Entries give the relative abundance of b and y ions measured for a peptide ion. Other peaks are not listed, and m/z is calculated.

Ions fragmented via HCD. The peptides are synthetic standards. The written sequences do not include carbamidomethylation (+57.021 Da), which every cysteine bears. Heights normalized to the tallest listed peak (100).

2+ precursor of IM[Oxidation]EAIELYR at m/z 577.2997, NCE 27
175.119, 7 <y_1>
261.127, 39 <b_2>
338.182, 7 <y_2>
390.169, 15 <b_3>
451.266, 9 <y_3>
461.206, 15 <b_4>
520.758, 38 <y_8 2+>
574.291, 3 <b_5>
580.309, 28 <y_4>
693.393, 27 <y_5>
703.333, 2 <b_6>
764.430, 30 <y_6>
893.473, 100 <y_7>
1040.508, 15 <y_8>

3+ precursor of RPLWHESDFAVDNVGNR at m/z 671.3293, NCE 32
175.119, 6 <y_1>
254.161, 3 <b_2>
345.695, 20 <b_5 2+>
346.183, 18 <y_3>
367.245, 5 <b_3>
410.217, 25 <b_6 2+>
445.252, 7 <y_4>
453.733, 14 <b_7 2+>
511.246, 100 <b_8 2+>
553.325, 12 <b_4>
559.295, 32 <y_5>
584.780, 29 <b_9 2+>
620.299, 25 <b_10 2+>
669.833, 2 <b_11 2+>
674.322, 42 <y_6>
690.383, 14 <b_5>
727.347, 4 <b_12 2+>
730.332, 2 <y_13 2+>
773.390, 29 <y_7>
784.368, 2 <b_13 2+>
819.426, 3 <b_6>
844.427, 21 <y_8>
991.496, 9 <y_9>
1021.485, 8 <b_8>
1106.522, 5 <y_10>
1168.553, 2 <b_9>
1193.555, 9 <y_11>
1239.591, 4 <b_10>
1322.597, 3 <y_12>

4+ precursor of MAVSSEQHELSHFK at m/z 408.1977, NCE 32
147.113, 29 <y_1>
203.085, 45 <b_2>
216.124, 3 <y_3 2+>
294.181, 68 <y_2>
299.824, 2 <y_7 3+>
302.153, 5 <b_3>
316.182, 2 <y_5 2+>
431.240, 25 <y_3>
449.233, 30 <y_7 2+>
476.217, 4 <b_5>
495.226, 7 <b_13 3+>
513.262, 8 <y_8 2+>
577.783, 22 <y_9 2+>
621.299, 39 <y_10 2+>
631.356, 34 <y_5>
664.815, 100 <y_11 2+>
714.349, 8 <y_12 2+>
760.399, 39 <y_6>
870.377, 1 <b_8>
897.458, 46 <y_7>
999.420, 1 <b_9>
1025.516, 5 <y_8>
1154.559, 4 <y_9>

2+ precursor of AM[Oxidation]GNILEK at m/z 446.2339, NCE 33
147.113, 47 <y_1>
219.080, 16 <b_2>
276.101, 3 <b_3>
276.155, 39 <y_2>
389.239, 41 <y_3>
390.144, 7 <b_4>
410.715, 8 <y_7 2+>
502.324, 13 <y_4>
503.228, 7 <b_5>
616.366, 9 <y_5>
673.388, 100 <y_6>
820.423, 9 <y_7>

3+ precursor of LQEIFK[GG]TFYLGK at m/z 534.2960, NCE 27
147.113, 8 <y_1>
204.134, 49 <y_2>
242.150, 74 <b_2>
314.179, 4 <y_5 2+>
317.218, 35 <y_3>
364.703, 4 <y_6 2+>
371.193, 52 <b_3>
437.245, 5 <b_6 2+>
480.282, 56 <y_4>
484.277, 27 <b_4>
485.771, 35 <y_7 2+>
487.769, 2 <b_7 2+>
559.306, 62 <y_8 2+>
561.303, 1 <b_8 2+>
615.848, 16 <y_9 2+>
627.350, 58 <y_5>
631.345, 18 <b_5>
680.369, 27 <y_10 2+>
727.888, 2 <b_11 2+>
728.398, 100 <y_6>
744.398, 20 <y_11 2+>
873.483, 2 <b_6>
970.536, 14 <y_7>
974.531, 2 <b_7>
1117.604, 12 <y_8>
1121.599, 1 <b_8>
1230.688, 2 <y_9>
1284.662, 1 <b_9>

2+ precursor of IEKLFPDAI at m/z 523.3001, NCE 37
132.102, 100 <y_1>
203.139, 39 <y_2>
243.134, 31 <b_2>
318.166, 5 <y_3>
371.229, 34 <b_3>
415.219, 59 <y_4>
422.234, 4 <b_7 2+>
484.313, 47 <b_4>
562.287, 21 <y_5>
631.381, 36 <b_5>
803.466, 13 <y_7>
843.461, 9 <b_7>
914.498, 13 <b_8>
932.509, 10 <y_8>

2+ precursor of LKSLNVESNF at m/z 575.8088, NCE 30
166.086, 100 <y_1>
242.186, 22 <b_2>
280.129, 25 <y_2>
328.211, 3 <b_6 2+>
329.218, 6 <b_3>
367.161, 13 <y_3>
392.732, 9 <b_7 2+>
442.302, 10 <b_4>
496.204, 10 <y_4>
556.345, 16 <b_5>
595.272, 6 <y_5>
655.414, 49 <b_6>
784.456, 28 <b_7>
871.488, 22 <b_8>
985.531, 42 <b_9>
1037.526, 7 <y_9>

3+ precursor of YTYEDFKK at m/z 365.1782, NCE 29
147.113, 30 <y_1>
211.642, 50 <y_3 2+>
265.118, 60 <b_2>
275.208, 45 <y_2>
415.208, 20 <y_6 2+>
422.276, 50 <y_3>
465.732, 5 <y_7 2+>
537.303, 50 <y_4>
666.346, 100 <y_5>
829.409, 25 <y_6>

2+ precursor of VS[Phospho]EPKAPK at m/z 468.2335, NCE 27
147.113, 12 <y_1>
244.166, 34 <y_2>
267.074, 3 <b_2>
270.679, 33 <y_5 2+>
315.203, 16 <y_3>
418.699, 4 <y_7 2+>
443.298, 3 <y_4>
540.350, 100 <y_5>
669.393, 9 <y_6>
836.391, 3 <y_7>

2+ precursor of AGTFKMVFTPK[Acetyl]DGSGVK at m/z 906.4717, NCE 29
147.113, 13 <y_1>
230.114, 23 <b_3>
303.203, 4 <y_3>
377.182, 10 <b_4>
447.256, 34 <y_5>
505.277, 14 <b_5>
562.283, 11 <y_6>
636.317, 49 <b_6>
683.347, 4 <b_12 2+>
718.384, 30 <y_13 2+>
735.386, 39 <b_7>
791.919, 6 <y_14 2+>
829.441, 98 <y_8>
833.419, 4 <b_16 2+>
842.442, 4 <y_15 2+>
882.454, 16 <b_8>
930.489, 55 <y_9>
983.502, 26 <b_9>
1077.557, 100 <y_10>
1176.626, 67 <y_11>
1307.666, 78 <y_12>
1435.761, 10 <y_13>

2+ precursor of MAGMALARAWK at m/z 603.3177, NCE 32
147.113, 21 <y_1>
203.085, 52 <b_2>
260.106, 100 <b_3>
333.192, 9 <y_2>
372.729, 2 <y_6 2+>
391.147, 8 <b_4>
404.229, 5 <y_3>
408.248, 8 <y_7 2+>
462.184, 5 <b_5>
473.768, 9 <y_8 2+>
502.279, 47 <y_9 2+>
537.797, 46 <y_10 2+>
560.330, 10 <y_4>
575.268, 2 <b_6>
631.367, 44 <y_5>
744.452, 54 <y_6>
802.406, 6 <b_8>
815.489, 91 <y_7>
873.443, 12 <b_9>
946.529, 18 <y_8>
1003.551, 80 <y_9>
1059.523, 13 <b_10>
1074.588, 28 <y_10>

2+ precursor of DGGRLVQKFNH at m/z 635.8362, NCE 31
156.077, 100 <y_1>
230.077, 3 <b_3>
270.120, 45 <y_2>
386.178, 7 <b_4>
417.188, 17 <y_3>
499.262, 3 <b_5>
501.280, 12 <b_9 2+>
545.283, 11 <y_4>
558.301, 20 <b_10 2+>
578.323, 91 <y_10 2+>
598.331, 19 <b_6>
673.342, 7 <y_5>
726.389, 24 <b_7>
854.484, 37 <b_8>
1001.553, 26 <b_9>
1115.596, 60 <b_10>

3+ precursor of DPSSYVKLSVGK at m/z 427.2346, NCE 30
147.113, 67 <y_1>
204.134, 65 <y_2>
213.087, 24 <b_2>
252.163, 6 <y_5 2+>
300.119, 9 <b_3>
303.203, 22 <y_3>
316.211, 28 <y_6 2+>
365.745, 30 <y_7 2+>
387.151, 4 <b_4>
390.235, 70 <y_4>
447.276, 46 <y_8 2+>
490.792, 46 <y_9 2+>
503.319, 81 <y_5>
534.308, 100 <y_10 2+>
550.214, 4 <b_5>
582.835, 20 <y_11 2+>
631.414, 70 <y_6>
649.283, 6 <b_6>
730.482, 37 <y_7>
893.545, 15 <y_8>
980.578, 9 <y_9>
1067.609, 4 <y_10>

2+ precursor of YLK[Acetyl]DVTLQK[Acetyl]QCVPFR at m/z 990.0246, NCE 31
175.119, 11 <y_1>
277.155, 9 <b_2>
419.240, 100 <y_3>
447.260, 34 <b_3>
518.309, 17 <y_4>
562.287, 30 <b_4>
678.339, 23 <y_5>
806.398, 33 <y_6>
976.503, 52 <y_7>
1104.562, 71 <y_8>
1217.646, 50 <y_9>
1301.710, 5 <b_10>
1318.694, 94 <y_10>
1417.762, 32 <y_11>
1532.789, 56 <y_12>
1702.895, 10 <y_13>